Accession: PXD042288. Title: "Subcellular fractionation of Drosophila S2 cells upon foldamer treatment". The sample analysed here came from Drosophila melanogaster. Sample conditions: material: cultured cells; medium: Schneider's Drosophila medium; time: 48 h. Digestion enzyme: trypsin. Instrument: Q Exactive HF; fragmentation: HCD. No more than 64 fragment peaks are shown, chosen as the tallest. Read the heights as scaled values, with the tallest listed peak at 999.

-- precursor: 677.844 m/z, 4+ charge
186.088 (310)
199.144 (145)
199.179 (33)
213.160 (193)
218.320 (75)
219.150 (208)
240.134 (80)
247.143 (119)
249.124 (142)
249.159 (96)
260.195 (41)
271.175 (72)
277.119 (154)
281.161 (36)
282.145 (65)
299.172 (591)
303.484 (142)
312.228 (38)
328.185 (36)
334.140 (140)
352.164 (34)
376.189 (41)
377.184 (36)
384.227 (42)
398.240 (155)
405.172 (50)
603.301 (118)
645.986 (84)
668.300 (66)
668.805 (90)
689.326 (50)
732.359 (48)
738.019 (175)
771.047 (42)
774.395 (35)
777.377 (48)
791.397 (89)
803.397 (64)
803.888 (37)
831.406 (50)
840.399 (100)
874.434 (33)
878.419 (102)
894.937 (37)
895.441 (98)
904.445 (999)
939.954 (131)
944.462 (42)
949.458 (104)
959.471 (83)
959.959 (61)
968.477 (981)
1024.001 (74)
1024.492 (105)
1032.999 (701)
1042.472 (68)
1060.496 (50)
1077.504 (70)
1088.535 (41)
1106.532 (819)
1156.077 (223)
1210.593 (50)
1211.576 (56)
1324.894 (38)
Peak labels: y13^2+ (791.397), y15^2+ +PE (904.445), y15^3+ (603.301), y17^2+ +GA (968.477), y17^3+ (645.986), y18^2+ +E (1032.999), y19^2+ +F (1106.532), y19^3+ (738.019), y20^3+ +V (771.047), b2 +NA (186.088), b3 +I (299.172), b4 +V (398.240), y12-NH3^2+ (732.359), y15-H2O^2+ (895.441), y17-H2O^2+ (959.471), y17-NH3^2+ (959.959), y18-H2O^2+ (1024.001), y18-NH3^2+ (1024.492), b3-H2O (281.161), b3-NH3 (282.145), a3 (271.175), int. VV (199.144), int. IV (213.160), int. VF-CO (219.150), int. VF (247.143), int. FE-CO (249.124), int. FE (277.119), int. IVV (312.228), int. FEG (334.140), int. VFE (376.189)
Possible peptides: {"NAIVVFEGAPETSSREEIREAFEK": "probable"}
Modifications: none; Chemical formula: C118H186N32O41; Theoretical neutral mass: 2707.3453 Da; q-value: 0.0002; Residues the ladder does not order: N1-A2, G8-A9, P10-E11, T12-K24